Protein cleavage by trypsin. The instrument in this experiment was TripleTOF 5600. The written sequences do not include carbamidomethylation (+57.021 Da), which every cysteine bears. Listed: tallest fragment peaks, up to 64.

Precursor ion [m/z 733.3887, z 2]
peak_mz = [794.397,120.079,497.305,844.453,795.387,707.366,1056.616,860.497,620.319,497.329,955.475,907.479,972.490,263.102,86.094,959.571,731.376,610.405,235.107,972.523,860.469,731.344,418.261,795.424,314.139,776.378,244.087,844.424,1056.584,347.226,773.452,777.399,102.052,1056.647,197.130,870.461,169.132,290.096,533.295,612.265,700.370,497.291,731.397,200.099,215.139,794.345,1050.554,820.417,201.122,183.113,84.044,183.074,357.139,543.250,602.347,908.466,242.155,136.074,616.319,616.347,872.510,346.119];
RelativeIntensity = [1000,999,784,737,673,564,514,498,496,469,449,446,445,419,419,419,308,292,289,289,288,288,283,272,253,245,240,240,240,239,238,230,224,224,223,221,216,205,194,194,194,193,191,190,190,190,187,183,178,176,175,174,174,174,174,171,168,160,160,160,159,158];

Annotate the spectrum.
y5 at 497.305; y6 at 610.405; y7 at 773.452; y8 at 860.497; y9 at 959.571; y10 at 1056.616; y11(2+) at 602.347; b2 at 263.102; a2 at 235.107; immonium L/I at 86.094; immonium F at 120.079; immonium Y at 136.074

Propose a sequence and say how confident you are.
FDFPVSYLPGPVK (99%)